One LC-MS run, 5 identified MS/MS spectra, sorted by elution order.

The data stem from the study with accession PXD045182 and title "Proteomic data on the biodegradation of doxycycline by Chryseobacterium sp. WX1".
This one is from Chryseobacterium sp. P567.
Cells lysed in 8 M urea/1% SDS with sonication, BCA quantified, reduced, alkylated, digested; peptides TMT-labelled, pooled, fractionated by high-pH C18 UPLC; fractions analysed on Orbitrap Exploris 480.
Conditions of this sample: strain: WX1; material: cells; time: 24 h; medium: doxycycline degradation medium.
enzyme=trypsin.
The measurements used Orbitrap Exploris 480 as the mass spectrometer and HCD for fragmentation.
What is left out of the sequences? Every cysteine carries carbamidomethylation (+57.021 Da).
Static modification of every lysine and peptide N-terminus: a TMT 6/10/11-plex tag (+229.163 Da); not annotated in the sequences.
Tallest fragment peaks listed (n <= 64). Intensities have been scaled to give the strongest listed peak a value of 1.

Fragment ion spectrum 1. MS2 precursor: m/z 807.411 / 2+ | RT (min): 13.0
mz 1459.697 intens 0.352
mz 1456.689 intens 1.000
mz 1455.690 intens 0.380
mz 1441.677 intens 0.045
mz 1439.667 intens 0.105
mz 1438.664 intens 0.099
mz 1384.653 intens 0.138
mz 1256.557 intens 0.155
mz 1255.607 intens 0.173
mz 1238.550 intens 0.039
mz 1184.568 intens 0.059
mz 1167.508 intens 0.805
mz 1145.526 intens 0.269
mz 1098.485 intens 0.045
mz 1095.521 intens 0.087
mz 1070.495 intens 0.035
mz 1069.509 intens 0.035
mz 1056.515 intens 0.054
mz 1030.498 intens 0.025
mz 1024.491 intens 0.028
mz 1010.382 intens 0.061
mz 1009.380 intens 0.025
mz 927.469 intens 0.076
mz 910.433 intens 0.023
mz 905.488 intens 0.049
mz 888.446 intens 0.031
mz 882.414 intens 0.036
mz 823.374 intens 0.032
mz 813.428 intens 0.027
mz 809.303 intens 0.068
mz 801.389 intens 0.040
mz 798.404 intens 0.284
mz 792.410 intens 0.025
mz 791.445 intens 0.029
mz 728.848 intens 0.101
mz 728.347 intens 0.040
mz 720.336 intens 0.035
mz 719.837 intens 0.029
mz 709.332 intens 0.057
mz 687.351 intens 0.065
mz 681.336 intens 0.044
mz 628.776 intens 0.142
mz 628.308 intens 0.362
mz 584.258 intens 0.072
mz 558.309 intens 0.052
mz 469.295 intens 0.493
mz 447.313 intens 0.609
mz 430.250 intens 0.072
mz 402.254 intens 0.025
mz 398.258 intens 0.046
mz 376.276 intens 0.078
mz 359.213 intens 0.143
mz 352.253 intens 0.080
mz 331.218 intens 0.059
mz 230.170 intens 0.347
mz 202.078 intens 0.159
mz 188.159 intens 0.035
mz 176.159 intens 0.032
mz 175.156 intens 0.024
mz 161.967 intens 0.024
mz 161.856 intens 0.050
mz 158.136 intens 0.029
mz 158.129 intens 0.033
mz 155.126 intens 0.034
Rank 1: EAQENSAADAK plus a sodium ion in place of a proton (+21.982 Da), site not determined
Match confidence: high, 90%
Other candidates: none close
Annotation:
mz 1459.697 intens 0.352 = ?
mz 1456.689 intens 1.000 = ?
mz 1455.690 intens 0.380 = ?
mz 1441.677 intens 0.045 = ?
mz 1439.667 intens 0.105 = ?
mz 1438.664 intens 0.099 = ?
mz 1384.653 intens 0.138 = ?
mz 1256.557 intens 0.155 = ?
mz 1255.607 intens 0.173 = y10
mz 1238.550 intens 0.039 = b10
mz 1184.568 intens 0.059 = y9
mz 1167.508 intens 0.805 = b9
mz 1145.526 intens 0.269 = ?
mz 1098.485 intens 0.045 = ?
mz 1095.521 intens 0.087 = ?
mz 1070.495 intens 0.035 = ?
mz 1069.509 intens 0.035 = ?
mz 1056.515 intens 0.054 = y8
mz 1030.498 intens 0.025 = ?
mz 1024.491 intens 0.028 = ?
mz 1010.382 intens 0.061 = ?
mz 1009.380 intens 0.025 = ?
mz 927.469 intens 0.076 = ?
mz 910.433 intens 0.023 = ?
mz 905.488 intens 0.049 = y7
mz 888.446 intens 0.031 = ?
mz 882.414 intens 0.036 = ?
mz 823.374 intens 0.032 = b5
mz 813.428 intens 0.027 = ?
mz 809.303 intens 0.068 = ?
mz 801.389 intens 0.040 = ?
mz 798.404 intens 0.284 = prec-H2O^2+
mz 792.410 intens 0.025 = ?
mz 791.445 intens 0.029 = y6
mz 728.848 intens 0.101 = ?
mz 728.347 intens 0.040 = ?
mz 720.336 intens 0.035 = ?
mz 719.837 intens 0.029 = ?
mz 709.332 intens 0.057 = b4
mz 687.351 intens 0.065 = ?
mz 681.336 intens 0.044 = a4
mz 628.776 intens 0.142 = ?
mz 628.308 intens 0.362 = y10^2+
mz 584.258 intens 0.072 = ?
mz 558.309 intens 0.052 = b3
mz 469.295 intens 0.493 = ?
mz 447.313 intens 0.609 = y2
mz 430.250 intens 0.072 = b2
mz 402.254 intens 0.025 = a2
mz 398.258 intens 0.046 = ?
mz 376.276 intens 0.078 = y1
mz 359.213 intens 0.143 = b1
mz 352.253 intens 0.080 = ?
mz 331.218 intens 0.059 = a1
mz 230.170 intens 0.347 = intact tag
mz 202.078 intens 0.159 = ?
mz 188.159 intens 0.035 = ?
mz 176.159 intens 0.032 = ?
mz 175.156 intens 0.024 = ?
mz 161.967 intens 0.024 = ?
mz 161.856 intens 0.050 = ?
mz 158.136 intens 0.029 = ?
mz 158.129 intens 0.033 = ?
mz 155.126 intens 0.034 = ?

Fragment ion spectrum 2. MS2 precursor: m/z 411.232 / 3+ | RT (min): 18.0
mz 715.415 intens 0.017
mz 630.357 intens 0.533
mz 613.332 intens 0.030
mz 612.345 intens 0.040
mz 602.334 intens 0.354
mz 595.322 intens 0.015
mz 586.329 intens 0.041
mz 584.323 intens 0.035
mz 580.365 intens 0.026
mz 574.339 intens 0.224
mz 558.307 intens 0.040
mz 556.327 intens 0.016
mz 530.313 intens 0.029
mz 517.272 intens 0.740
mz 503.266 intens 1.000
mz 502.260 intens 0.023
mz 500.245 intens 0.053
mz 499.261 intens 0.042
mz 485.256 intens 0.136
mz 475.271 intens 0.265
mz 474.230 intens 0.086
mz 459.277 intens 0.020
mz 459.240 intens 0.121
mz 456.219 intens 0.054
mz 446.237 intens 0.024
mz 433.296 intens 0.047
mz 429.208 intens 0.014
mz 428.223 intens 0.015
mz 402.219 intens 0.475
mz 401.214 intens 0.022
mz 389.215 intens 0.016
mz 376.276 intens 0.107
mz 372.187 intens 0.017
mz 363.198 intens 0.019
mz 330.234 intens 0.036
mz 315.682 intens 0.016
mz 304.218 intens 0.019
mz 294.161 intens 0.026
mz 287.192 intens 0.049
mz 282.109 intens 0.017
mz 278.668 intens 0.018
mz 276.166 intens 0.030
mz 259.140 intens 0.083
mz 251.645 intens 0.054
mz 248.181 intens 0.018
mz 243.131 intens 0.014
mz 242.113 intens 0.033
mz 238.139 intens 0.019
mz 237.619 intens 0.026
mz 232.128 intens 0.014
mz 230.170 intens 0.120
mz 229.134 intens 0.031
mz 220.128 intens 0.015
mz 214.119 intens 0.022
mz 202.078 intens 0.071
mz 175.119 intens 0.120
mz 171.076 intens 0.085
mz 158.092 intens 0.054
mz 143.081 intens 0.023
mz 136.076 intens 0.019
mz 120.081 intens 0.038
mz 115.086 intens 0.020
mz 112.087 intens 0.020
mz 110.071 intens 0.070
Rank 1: GDTVLAT[-18.0106]STR
Match confidence: high, 85%
Other candidates: none close
Annotation:
mz 715.415 intens 0.017 = b5
mz 630.357 intens 0.533 = y6
mz 613.332 intens 0.030 = y6-NH3
mz 612.345 intens 0.040 = y6-H2O
mz 602.334 intens 0.354 = b4
mz 595.322 intens 0.015 = ?
mz 586.329 intens 0.041 = ?
mz 584.323 intens 0.035 = b4-H2O
mz 580.365 intens 0.026 = ?
mz 574.339 intens 0.224 = a4
mz 558.307 intens 0.040 = ?
mz 556.327 intens 0.016 = ?
mz 530.313 intens 0.029 = ?
mz 517.272 intens 0.740 = y5
mz 503.266 intens 1.000 = b3
mz 502.260 intens 0.023 = ?
mz 500.245 intens 0.053 = y5-NH3
mz 499.261 intens 0.042 = y5-H2O
mz 485.256 intens 0.136 = b3-H2O
mz 475.271 intens 0.265 = a3
mz 474.230 intens 0.086 = ?
mz 459.277 intens 0.020 = ?
mz 459.240 intens 0.121 = ?
mz 456.219 intens 0.054 = ?
mz 446.237 intens 0.024 = y4
mz 433.296 intens 0.047 = ?
mz 429.208 intens 0.014 = y4-NH3
mz 428.223 intens 0.015 = y4-H2O
mz 402.219 intens 0.475 = b2
mz 401.214 intens 0.022 = ?
mz 389.215 intens 0.016 = ?
mz 376.276 intens 0.107 = ?
mz 372.187 intens 0.017 = ?
mz 363.198 intens 0.019 = y3
mz 330.234 intens 0.036 = ?
mz 315.682 intens 0.016 = y6^2+
mz 304.218 intens 0.019 = ?
mz 294.161 intens 0.026 = ?
mz 287.192 intens 0.049 = b1
mz 282.109 intens 0.017 = ?
mz 278.668 intens 0.018 = ?
mz 276.166 intens 0.030 = y2
mz 259.140 intens 0.083 = y5^2+
mz 251.645 intens 0.054 = ?
mz 248.181 intens 0.018 = ?
mz 243.131 intens 0.014 = ?
mz 242.113 intens 0.033 = AT[-18.0106]S internal
mz 238.139 intens 0.019 = ?
mz 237.619 intens 0.026 = ?
mz 232.128 intens 0.014 = ?
mz 230.170 intens 0.120 = intact tag
mz 229.134 intens 0.031 = ?
mz 220.128 intens 0.015 = ?
mz 214.119 intens 0.022 = ?
mz 202.078 intens 0.071 = ?
mz 175.119 intens 0.120 = y1
mz 171.076 intens 0.085 = T[-18.0106]S internal
mz 158.092 intens 0.054 = y1-NH3
mz 143.081 intens 0.023 = T[-18.0106]S-CO internal
mz 136.076 intens 0.019 = ?
mz 120.081 intens 0.038 = ?
mz 115.086 intens 0.020 = ?
mz 112.087 intens 0.020 = immonium R-NH3
mz 110.071 intens 0.070 = ?

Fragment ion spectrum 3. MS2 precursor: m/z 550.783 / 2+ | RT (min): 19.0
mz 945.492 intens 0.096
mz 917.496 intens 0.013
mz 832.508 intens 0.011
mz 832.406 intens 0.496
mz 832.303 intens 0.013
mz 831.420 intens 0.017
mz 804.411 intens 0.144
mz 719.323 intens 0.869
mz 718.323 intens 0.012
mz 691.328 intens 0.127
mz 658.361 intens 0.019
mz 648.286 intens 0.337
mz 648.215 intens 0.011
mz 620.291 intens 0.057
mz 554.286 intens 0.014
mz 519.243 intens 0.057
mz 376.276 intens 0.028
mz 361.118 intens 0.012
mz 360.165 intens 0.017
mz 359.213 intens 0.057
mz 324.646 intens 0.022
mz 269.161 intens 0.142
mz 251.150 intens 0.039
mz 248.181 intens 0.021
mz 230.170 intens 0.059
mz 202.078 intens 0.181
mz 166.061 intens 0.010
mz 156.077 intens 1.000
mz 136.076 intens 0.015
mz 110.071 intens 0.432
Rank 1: ECEAIIH
Match confidence: very high, 99%
Other candidates: none close
Annotation:
mz 945.492 intens 0.096 = b6
mz 917.496 intens 0.013 = a6
mz 832.508 intens 0.011 = ?
mz 832.406 intens 0.496 = b5
mz 832.303 intens 0.013 = ?
mz 831.420 intens 0.017 = ?
mz 804.411 intens 0.144 = a5
mz 719.323 intens 0.869 = b4
mz 718.323 intens 0.012 = ?
mz 691.328 intens 0.127 = a4
mz 658.361 intens 0.019 = ?
mz 648.286 intens 0.337 = b3
mz 648.215 intens 0.011 = ?
mz 620.291 intens 0.057 = a3
mz 554.286 intens 0.014 = ?
mz 519.243 intens 0.057 = b2
mz 376.276 intens 0.028 = ?
mz 361.118 intens 0.012 = CEA internal
mz 360.165 intens 0.017 = ?
mz 359.213 intens 0.057 = b1
mz 324.646 intens 0.022 = ?
mz 269.161 intens 0.142 = y2
mz 251.150 intens 0.039 = y2-H2O
mz 248.181 intens 0.021 = ?
mz 230.170 intens 0.059 = intact tag
mz 202.078 intens 0.181 = ?
mz 166.061 intens 0.010 = ?
mz 156.077 intens 1.000 = y1
mz 136.076 intens 0.015 = ?
mz 110.071 intens 0.432 = immonium H

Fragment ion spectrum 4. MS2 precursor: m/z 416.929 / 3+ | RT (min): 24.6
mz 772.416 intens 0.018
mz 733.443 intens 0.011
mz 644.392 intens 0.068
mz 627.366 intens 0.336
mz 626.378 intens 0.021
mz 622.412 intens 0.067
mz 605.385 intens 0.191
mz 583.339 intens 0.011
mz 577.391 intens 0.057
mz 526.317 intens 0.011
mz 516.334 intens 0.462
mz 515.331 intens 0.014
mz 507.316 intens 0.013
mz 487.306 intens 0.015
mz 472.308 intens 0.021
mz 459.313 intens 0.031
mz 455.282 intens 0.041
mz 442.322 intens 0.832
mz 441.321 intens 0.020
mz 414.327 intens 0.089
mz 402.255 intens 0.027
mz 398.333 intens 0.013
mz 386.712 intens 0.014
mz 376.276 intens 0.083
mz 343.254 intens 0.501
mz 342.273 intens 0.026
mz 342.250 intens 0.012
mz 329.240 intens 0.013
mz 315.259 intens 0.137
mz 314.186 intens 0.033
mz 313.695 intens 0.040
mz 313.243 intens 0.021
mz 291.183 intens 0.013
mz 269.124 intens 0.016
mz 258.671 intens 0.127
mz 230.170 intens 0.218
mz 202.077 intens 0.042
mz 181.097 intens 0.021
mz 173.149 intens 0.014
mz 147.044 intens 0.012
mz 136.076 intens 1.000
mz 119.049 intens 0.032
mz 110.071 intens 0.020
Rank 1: IVYQGT[-18.0106]K
Match confidence: high, 90%
Other candidates: none close
Annotation:
mz 772.416 intens 0.018 = ?
mz 733.443 intens 0.011 = b4
mz 644.392 intens 0.068 = y4
mz 627.366 intens 0.336 = y4-NH3
mz 626.378 intens 0.021 = y4-H2O
mz 622.412 intens 0.067 = ?
mz 605.385 intens 0.191 = b3
mz 583.339 intens 0.011 = ?
mz 577.391 intens 0.057 = a3
mz 526.317 intens 0.011 = ?
mz 516.334 intens 0.462 = y3
mz 515.331 intens 0.014 = ?
mz 507.316 intens 0.013 = ?
mz 487.306 intens 0.015 = ?
mz 472.308 intens 0.021 = ?
mz 459.313 intens 0.031 = y2
mz 455.282 intens 0.041 = ?
mz 442.322 intens 0.832 = b2
mz 441.321 intens 0.020 = ?
mz 414.327 intens 0.089 = a2
mz 402.255 intens 0.027 = ?
mz 398.333 intens 0.013 = ?
mz 386.712 intens 0.014 = ?
mz 376.276 intens 0.083 = y1
mz 343.254 intens 0.501 = b1
mz 342.273 intens 0.026 = ?
mz 342.250 intens 0.012 = ?
mz 329.240 intens 0.013 = ?
mz 315.259 intens 0.137 = a1
mz 314.186 intens 0.033 = y4-NH3^2+
mz 313.695 intens 0.040 = y4-H2O^2+
mz 313.243 intens 0.021 = ?
mz 291.183 intens 0.013 = ?
mz 269.124 intens 0.016 = QGT[-18.0106] internal
mz 258.671 intens 0.127 = y3^2+
mz 230.170 intens 0.218 = intact tag
mz 202.077 intens 0.042 = ?
mz 181.097 intens 0.021 = ?
mz 173.149 intens 0.014 = ?
mz 147.044 intens 0.012 = ?
mz 136.076 intens 1.000 = immonium Y
mz 119.049 intens 0.032 = ?
mz 110.071 intens 0.020 = ?

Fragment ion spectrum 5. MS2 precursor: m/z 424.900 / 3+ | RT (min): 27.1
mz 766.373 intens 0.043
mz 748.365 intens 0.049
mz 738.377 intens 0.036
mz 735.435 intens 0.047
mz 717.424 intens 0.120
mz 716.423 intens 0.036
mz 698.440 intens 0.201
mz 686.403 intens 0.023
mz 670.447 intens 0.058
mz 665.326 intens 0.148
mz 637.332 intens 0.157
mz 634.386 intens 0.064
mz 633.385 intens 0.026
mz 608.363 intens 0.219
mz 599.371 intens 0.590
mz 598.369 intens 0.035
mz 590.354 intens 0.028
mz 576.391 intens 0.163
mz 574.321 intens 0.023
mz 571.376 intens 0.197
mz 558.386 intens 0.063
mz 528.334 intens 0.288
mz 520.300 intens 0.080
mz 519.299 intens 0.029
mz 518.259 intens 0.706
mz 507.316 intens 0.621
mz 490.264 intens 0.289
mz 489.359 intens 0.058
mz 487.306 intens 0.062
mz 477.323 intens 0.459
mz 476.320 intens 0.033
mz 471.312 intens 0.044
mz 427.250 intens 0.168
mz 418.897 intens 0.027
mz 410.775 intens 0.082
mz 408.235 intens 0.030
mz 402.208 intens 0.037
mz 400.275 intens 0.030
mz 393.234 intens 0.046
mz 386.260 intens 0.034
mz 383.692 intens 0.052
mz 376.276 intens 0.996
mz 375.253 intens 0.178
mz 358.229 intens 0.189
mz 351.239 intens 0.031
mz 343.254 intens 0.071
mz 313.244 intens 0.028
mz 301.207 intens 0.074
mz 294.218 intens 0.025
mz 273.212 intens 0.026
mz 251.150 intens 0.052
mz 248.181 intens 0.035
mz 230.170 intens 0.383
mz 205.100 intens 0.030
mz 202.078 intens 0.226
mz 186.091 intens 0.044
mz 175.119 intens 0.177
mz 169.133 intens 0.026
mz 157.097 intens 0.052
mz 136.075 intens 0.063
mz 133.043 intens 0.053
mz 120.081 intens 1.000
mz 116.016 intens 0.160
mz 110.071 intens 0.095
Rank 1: AGCFTMK
Match confidence: very high, 99%
Other candidates: none close
Annotation:
mz 766.373 intens 0.043 = b5
mz 748.365 intens 0.049 = b5-H2O
mz 738.377 intens 0.036 = a5
mz 735.435 intens 0.047 = ?
mz 717.424 intens 0.120 = ?
mz 716.423 intens 0.036 = ?
mz 698.440 intens 0.201 = ?
mz 686.403 intens 0.023 = ?
mz 670.447 intens 0.058 = ?
mz 665.326 intens 0.148 = b4
mz 637.332 intens 0.157 = a4
mz 634.386 intens 0.064 = ?
mz 633.385 intens 0.026 = ?
mz 608.363 intens 0.219 = y3
mz 599.371 intens 0.590 = ?
mz 598.369 intens 0.035 = ?
mz 590.354 intens 0.028 = y3-H2O
mz 576.391 intens 0.163 = ?
mz 574.321 intens 0.023 = ?
mz 571.376 intens 0.197 = ?
mz 558.386 intens 0.063 = ?
mz 528.334 intens 0.288 = ?
mz 520.300 intens 0.080 = ?
mz 519.299 intens 0.029 = ?
mz 518.259 intens 0.706 = b3
mz 507.316 intens 0.621 = y2
mz 490.264 intens 0.289 = a3
mz 489.359 intens 0.058 = ?
mz 487.306 intens 0.062 = ?
mz 477.323 intens 0.459 = ?
mz 476.320 intens 0.033 = ?
mz 471.312 intens 0.044 = ?
mz 427.250 intens 0.168 = ?
mz 418.897 intens 0.027 = prec-H2O^3+
mz 410.775 intens 0.082 = ?
mz 408.235 intens 0.030 = ?
mz 402.208 intens 0.037 = ?
mz 400.275 intens 0.030 = ?
mz 393.234 intens 0.046 = ?
mz 386.260 intens 0.034 = ?
mz 383.692 intens 0.052 = ?
mz 376.276 intens 0.996 = y1
mz 375.253 intens 0.178 = ?
mz 358.229 intens 0.189 = b2
mz 351.239 intens 0.031 = ?
mz 343.254 intens 0.071 = ?
mz 313.244 intens 0.028 = ?
mz 301.207 intens 0.074 = b1
mz 294.218 intens 0.025 = ?
mz 273.212 intens 0.026 = a1
mz 251.150 intens 0.052 = ?
mz 248.181 intens 0.035 = ?
mz 230.170 intens 0.383 = intact tag
mz 205.100 intens 0.030 = ?
mz 202.078 intens 0.226 = ?
mz 186.091 intens 0.044 = ?
mz 175.119 intens 0.177 = ?
mz 169.133 intens 0.026 = ?
mz 157.097 intens 0.052 = ?
mz 136.075 intens 0.063 = ?
mz 133.043 intens 0.053 = immonium C(cam)
mz 120.081 intens 1.000 = immonium F
mz 116.016 intens 0.160 = ?
mz 110.071 intens 0.095 = ?